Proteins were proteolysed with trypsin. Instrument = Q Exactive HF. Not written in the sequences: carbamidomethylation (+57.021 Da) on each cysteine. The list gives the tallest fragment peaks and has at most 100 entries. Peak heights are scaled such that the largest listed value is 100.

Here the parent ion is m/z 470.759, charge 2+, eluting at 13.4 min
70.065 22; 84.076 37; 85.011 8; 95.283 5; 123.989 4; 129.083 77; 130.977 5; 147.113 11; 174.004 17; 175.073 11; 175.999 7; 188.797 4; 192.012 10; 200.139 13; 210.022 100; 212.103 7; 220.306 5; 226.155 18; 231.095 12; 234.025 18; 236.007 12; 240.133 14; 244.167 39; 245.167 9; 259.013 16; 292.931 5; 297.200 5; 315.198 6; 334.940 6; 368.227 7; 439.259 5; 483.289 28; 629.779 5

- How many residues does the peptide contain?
  It has 9 residues.

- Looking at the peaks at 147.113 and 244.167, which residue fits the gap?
  The gap is 97.054, which matches proline (P), residue mass 97.053.

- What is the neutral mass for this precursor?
  Using (m/z − 1.00728) × 2, the mass is 939.503 Da.

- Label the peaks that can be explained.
  70.07 [imm. P] | 147.11 [y1] | 226.16 [y2-H2O] | 231.10 [a2] | 240.13 [internal-PAA] | 244.17 [y2] | 315.20 [y3] | 368.23 [y4-H2O] | 483.29 [y5]

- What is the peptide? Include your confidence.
  #1 EEAKPAAPK	95%